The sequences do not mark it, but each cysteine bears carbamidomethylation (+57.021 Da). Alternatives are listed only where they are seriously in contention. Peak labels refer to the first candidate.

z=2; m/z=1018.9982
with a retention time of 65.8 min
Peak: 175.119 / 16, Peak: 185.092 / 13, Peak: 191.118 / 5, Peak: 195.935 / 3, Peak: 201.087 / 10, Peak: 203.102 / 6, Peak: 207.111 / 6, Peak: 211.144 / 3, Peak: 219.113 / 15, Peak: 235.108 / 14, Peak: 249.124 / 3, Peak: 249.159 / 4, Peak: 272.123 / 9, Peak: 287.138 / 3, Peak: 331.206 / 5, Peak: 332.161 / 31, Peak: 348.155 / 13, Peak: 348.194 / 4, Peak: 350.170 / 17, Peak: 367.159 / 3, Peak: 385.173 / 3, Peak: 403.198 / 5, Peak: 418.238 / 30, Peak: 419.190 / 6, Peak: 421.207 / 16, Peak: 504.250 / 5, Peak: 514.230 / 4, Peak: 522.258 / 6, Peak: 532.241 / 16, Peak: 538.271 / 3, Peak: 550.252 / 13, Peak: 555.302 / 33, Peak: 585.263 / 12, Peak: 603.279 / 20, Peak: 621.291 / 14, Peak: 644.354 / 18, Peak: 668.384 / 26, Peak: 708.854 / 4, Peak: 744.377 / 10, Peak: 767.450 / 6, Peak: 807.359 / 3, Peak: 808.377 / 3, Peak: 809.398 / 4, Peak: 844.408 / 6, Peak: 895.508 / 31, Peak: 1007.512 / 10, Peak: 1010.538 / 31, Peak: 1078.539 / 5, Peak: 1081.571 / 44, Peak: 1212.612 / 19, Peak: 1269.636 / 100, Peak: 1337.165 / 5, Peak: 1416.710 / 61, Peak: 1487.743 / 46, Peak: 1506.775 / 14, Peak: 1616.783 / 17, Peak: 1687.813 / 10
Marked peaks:
| m/z | ion |
|---|---|
| 1269.636 | y12 |
| 1416.710 | y13 |
| 1487.743 | y14 |
| 1081.571 | y10 |
| 555.302 | y5 |
| 895.508 | y8 |
| 1010.538 | y9 |
| 332.161 | b3-H2O |
| 418.238 | y4 |
| 668.384 | y6 |
| 603.279 | b6-H2O |
| 1212.612 | y11 |
| 350.170 | b3 |
| 1616.783 | y15 |
| 421.207 | b4 |
| 175.119 | y1 |
| 532.241 | b5-H2O |
| 219.113 | internal-FA |
| 621.291 | b6 |
| 348.155 | internal-FAE |
| 550.252 | b5 |
| 185.092 | b2-H2O |
| 1687.813 | y16 |
| 201.087 | internal-AE |
| 744.377 | y14²⁺ |
| 272.123 | internal-AEA |
| 522.258 | a5 |
| 844.408 | y16²⁺ |
| 767.450 | y7 |
| 419.190 | internal-FAEA |
| 203.102 | b2 |
| 403.198 | b4-H2O |
| 331.206 | y3 |
| 191.118 | internal-FA-CO |
| 708.854 | y13²⁺ |
| 807.359 | b8-H2O |
| 538.271 | y5-NH3 |
| 249.124 | internal-TF |
First choice: TTFAEAFGMADQVLHSGVR
How sure: 0.99
Modified residues: none
Precursor mass error: +1.6 ppm
Bonds covered: 16 of 18
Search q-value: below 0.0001
Protein: Cell division protein FtsZ (ftsZ, B8H080)
Precursor neutral mass: 2035.982 Da

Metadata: The material is from Caulobacter vibrioides. The protease used was trypsin. Note that the data were acquired on Q Exactive Plus with HCD fragmentation.